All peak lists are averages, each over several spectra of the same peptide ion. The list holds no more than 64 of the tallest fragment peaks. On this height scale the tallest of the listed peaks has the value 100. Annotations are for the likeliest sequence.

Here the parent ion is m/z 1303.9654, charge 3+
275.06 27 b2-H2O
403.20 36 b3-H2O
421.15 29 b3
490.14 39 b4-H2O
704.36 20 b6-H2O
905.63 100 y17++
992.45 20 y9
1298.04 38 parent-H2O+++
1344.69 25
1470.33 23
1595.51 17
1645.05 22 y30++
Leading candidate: EYQSLTSYASLLEEN[Deamidated]WGKPPGHLNSDGENLLVYGK
Certainty: long shot, 35%
Lower-ranked matches: EYQSLTSYASLLEENWGKPPGHLN[Deamidated]SDGENLLVYGK (long shot, 20%)
Same sequence; the site is what is uncertain.

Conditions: The sample was sourced from Zea mays. Dissociation method: HCD. Expect fragment mass errors of up to 0.5 m/z.